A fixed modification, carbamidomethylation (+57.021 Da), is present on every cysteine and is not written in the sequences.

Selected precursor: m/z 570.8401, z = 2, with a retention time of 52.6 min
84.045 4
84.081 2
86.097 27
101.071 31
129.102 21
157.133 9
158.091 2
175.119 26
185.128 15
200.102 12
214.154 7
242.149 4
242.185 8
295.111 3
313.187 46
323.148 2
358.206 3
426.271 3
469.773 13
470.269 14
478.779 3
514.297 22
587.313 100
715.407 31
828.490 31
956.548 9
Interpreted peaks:
175.119 → y1 +R
587.313 → y5
715.407 → y6 +K
358.206 → y6++
828.490 → y7 +L
956.548 → y8 +Q
478.779 → y8++
514.297 → y9++ +A
185.128 → b2 +IA
313.187 → b3 +Q
426.271 → b4 +L
158.091 → y1-NH3
469.773 → y8-H2O++
470.269 → y8-NH3++
157.133 → a2
200.102 → int AQ
214.154 → int QL-CO
242.149 → int QL
242.185 → int LK
84.045 → imm. Q-NH3
84.081 → imm. K-NH3
86.097 → imm. L/I
101.071 → imm. Q
Suggested sequence: IAQLKPLSDR
Estimated probability: 0.99
Calculated mass: 1139.6663 Da; Bonds covered: 6 of 9; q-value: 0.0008; Taxon: Chlamydomonas reinhardtii

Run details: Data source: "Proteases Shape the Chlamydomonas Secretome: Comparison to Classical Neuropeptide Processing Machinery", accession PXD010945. The analysed material came from Chlamydomonas reinhardtii. Sample details: material: soluble secretome of mating gametes; extract: SDS-PAGE gel slice, tryptic digest. The sample was digested using trypsin. Instrument used: Orbitrap Fusion.